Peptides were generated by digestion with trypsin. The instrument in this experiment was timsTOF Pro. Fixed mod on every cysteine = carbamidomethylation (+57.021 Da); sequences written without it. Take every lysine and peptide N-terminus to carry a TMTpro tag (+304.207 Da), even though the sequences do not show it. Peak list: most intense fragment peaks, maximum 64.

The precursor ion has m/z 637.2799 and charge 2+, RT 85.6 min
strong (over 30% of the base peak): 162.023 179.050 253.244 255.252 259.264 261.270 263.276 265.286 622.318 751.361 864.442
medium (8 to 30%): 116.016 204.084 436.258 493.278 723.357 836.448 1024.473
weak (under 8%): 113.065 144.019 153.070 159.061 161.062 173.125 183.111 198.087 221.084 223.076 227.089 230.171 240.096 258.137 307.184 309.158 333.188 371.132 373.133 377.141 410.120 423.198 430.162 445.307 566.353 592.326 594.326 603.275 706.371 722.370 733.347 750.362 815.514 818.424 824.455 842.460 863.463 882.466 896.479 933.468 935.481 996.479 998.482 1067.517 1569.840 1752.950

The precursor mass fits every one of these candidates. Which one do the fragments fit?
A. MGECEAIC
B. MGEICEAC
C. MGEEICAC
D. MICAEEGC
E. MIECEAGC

C, which is MGEEICAC.

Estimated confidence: 0.99
What each peak is:
| m/z | ion |
|---|---|
| 179.05 | y_1 |
| 410.12 | y_3 |
| 436.26 | b_1 |
| 493.28 | b_2 |
| 594.33 | a_3 |
| 622.32 | b_3 |
| 733.35 | b_4-18 |
| 751.36 | b_4 |
| 836.45 | a_5 |
| 864.44 | b_5 |
| 996.48 | a_6 |
| 1024.47 | b_6 |